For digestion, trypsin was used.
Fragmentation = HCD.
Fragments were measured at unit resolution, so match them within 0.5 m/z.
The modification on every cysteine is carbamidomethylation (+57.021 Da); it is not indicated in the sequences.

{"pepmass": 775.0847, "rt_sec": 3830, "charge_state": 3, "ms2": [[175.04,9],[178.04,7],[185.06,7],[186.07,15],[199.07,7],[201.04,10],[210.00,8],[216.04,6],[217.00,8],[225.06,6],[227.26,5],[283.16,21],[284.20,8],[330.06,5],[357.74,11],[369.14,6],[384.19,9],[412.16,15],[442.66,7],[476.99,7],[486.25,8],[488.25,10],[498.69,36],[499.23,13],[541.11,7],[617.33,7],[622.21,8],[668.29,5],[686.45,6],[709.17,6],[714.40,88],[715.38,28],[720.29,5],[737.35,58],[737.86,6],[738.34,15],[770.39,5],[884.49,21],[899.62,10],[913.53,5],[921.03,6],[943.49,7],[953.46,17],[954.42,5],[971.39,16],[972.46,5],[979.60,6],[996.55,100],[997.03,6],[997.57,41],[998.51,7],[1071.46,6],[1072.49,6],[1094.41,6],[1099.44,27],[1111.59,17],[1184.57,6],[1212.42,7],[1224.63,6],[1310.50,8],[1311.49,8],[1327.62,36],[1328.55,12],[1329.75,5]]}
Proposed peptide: RPSAPIDFSQIDPGKPESILR
Est. probability: 99%
Theoretical neutral mass: 2322.2332 Da
Backbone bonds with an ion: 13 of 20
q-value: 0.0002
Fragment annotation:
y1 175.04
y3^2 201.04
y6^2 357.74
b7^2 369.14
y3-NH3 or a4 384.19
b4 412.16
b8^2 442.66
b9^2 486.25
y4 488.25
y9^2 498.69
y5 617.33
b6 622.21
y6 714.40
y6 13C 715.38
b7 737.35
b8 884.49
y8 or y16-NH3^2 899.62
a9 943.49
b9 971.39
b9 13C 972.46
y9-NH3 979.60
y9 996.55
b10 1099.44
y10 1111.59
y11 1224.63
b12 1327.62
b12 13C 1328.55